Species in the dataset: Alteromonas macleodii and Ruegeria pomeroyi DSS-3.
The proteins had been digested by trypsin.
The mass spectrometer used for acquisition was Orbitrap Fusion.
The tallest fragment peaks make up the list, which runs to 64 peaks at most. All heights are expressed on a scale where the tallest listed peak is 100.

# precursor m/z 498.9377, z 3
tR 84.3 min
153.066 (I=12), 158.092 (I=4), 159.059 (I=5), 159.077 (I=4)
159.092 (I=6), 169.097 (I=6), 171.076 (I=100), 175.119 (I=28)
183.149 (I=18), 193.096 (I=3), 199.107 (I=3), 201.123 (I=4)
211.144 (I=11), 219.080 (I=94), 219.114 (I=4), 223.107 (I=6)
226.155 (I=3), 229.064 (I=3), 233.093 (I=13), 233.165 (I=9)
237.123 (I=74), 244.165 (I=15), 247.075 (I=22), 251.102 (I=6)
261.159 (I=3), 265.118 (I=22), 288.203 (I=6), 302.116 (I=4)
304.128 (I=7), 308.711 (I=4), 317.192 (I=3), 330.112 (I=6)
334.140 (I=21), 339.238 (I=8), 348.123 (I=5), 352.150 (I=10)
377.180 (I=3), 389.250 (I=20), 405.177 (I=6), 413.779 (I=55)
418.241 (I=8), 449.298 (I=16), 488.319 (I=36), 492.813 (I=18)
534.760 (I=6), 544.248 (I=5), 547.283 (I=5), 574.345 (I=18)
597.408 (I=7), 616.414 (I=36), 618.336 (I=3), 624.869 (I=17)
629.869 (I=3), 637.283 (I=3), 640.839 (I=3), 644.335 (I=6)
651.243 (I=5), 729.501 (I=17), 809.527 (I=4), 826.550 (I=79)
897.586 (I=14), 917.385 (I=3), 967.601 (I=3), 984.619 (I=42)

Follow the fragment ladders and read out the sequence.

Precursor m/z 498.9377 at 3+ works out to 1493.791 Da neutral mass.

For the y series, read from the C-terminus and start from water plus a proton (19.018):
y1 175.119: +156.101 = R
y2 288.203: +113.084 = L/I
y3 389.250: +101.047 = T
y4 488.319: +99.069 = V
y5 616.414: +128.095 = K
y6 729.501: +113.087 = L/I
y7 826.550: +97.049 = P
y8 897.586: +71.036 = A
y9 984.619: +87.033 = S
End of the y ladder to MH+: 510.18 = a stretch that the mass alone does not identify

Reading the b ions from the N-terminus, with a proton (1.007) as the start:
b2 247.075: +246.068 = a gap consistent with D + M
b3 348.123: +101.048 = T

The complement of y 984.619 lies 163.06 from b 348.123: Y

Sequence with mass gaps: <246.068>TYSAPLKVTLR. L is written for L/I.

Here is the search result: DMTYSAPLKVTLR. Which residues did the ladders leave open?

DM weighs 246.067, for the gap of 246.068.
Its calculated mass is 1493.791 Da, and the precursor gives 1493.791.

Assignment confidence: 99%
Peaks accounted for:
175.119: y1
288.203: y2
389.250: y3
488.319: y4
616.414: y5
308.711: y5^2+
729.501: y6
826.550: y7
413.779: y7^2+
897.586: y8
449.298: y8^2+
984.619: y9
492.813: y9^2+
574.345: y10^2+
624.869: y11^2+
247.075: b2
348.123: b3
158.092: y1-17
809.527: y7-17
967.601: y9-17
229.064: b2-18
330.112: b3-18
651.243: b6-18
219.080: a2
159.077: int(SA)
169.097: int(AP)
183.149: int(PL-28)
201.123: int(VT)
211.144: int(PL)
223.107: int(YS-28)
233.093: int(YS-18)
237.123: int(TY-28)
251.102: int(YS)
265.118: int(TY)
334.140: int(TYS-18)
339.238: int(PLK)
352.150: int(TYS)